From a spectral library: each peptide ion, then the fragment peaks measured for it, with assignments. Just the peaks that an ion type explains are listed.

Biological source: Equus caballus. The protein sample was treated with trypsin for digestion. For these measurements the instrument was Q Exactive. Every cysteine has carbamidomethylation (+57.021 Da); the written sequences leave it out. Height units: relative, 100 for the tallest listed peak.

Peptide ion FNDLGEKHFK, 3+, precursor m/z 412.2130
110.07,5 (imm. H)
120.08,100 (imm. F)
129.10,11 (y1-H2O+)
130.09,4 (y1-NH3+)
147.11,6 (y1+)
187.07,1 (int GE)
202.08,3 (int ND-CO)
230.08,6 (int ND)
245.09,1 (b2-NH3+)
257.14,2 (int HF-CO)
262.12,1 (b2+)
285.14,4 (int HF)
294.18,4 (y2+)
343.16,1 (int NDL)
429.75,2 (y7++)
431.24,5 (y3+)
559.34,1 (y4+)
745.40,5 (y6+)
858.48,1 (y7+)
Posterior probability: 99%

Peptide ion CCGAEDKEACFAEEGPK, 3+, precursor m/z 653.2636
101.07,9 (int GA-CO)
102.06,22 (imm. E)
120.08,29 (imm. F)
127.09,11 (int GP-CO)
129.07,13 (int GA)
129.10,96 (y1-H2O+)
133.04,100 (a1+)
147.11,11 (y1+)
155.08,14 (int GP)
201.09,11 (int AE)
226.16,13 (y2-H2O+)
244.13,17 (int DK)
244.17,29 (y2+)
289.10,11 (int CGA)
293.07,11 (a2+)
301.19,70 (y3+)
321.07,18 (b2+)
378.09,15 (b3+)
379.14,11 (int ACF)
412.22,13 (y4-H2O+)
430.23,32 (y4+)
559.27,19 (y5+)
630.31,27 (y6+)
777.38,27 (y7+)
937.41,27 (y8+)
1008.45,36 (y9+)
1137.49,29 (y10+)
Posterior probability: 99%

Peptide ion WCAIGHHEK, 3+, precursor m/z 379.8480
110.07,52 (imm. H)
129.10,18 (y1-H2O+)
130.09,12 (y1-NH3+)
133.04,16 (imm. C(cam))
147.11,9 (y1+)
159.09,100 (imm. W)
258.14,10 (y2-H2O+)
276.16,7 (y2+)
332.15,6 (int GHH)
413.21,26 (y3+)
461.19,6 (int GHHE)
607.30,19 (y5+)
720.38,7 (y6+)
Posterior probability: 99%

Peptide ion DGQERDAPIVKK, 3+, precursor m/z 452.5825
101.07,11 (imm. Q)
129.10,100 (y1-H2O+)
130.09,16 (y1-NH3+)
145.06,17 (a2+)
147.11,18 (y1+)
173.06,10 (b2+)
183.15,16 (int PI-CO)
211.14,10 (int PI)
228.17,10 (int VK)
275.21,30 (y2+)
292.71,11 (y5++)
374.28,16 (y3+)
487.36,9 (y4+)
584.41,12 (y5+)
701.29,15 (b6+)
772.32,10 (b7+)
Posterior probability: 99%

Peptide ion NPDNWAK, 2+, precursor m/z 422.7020
129.10,100 (y1-H2O+)
130.09,71 (y1-NH3+)
147.11,83 (y1+)
159.09,34 (imm. W)
195.08,10 (b2-NH3+)
201.12,14 (y2-NH3+)
218.15,28 (y2+)
327.13,18 (b3+)
365.68,21 (y6++)
518.28,14 (y4+)
633.30,19 (y5+)
Posterior probability: 98%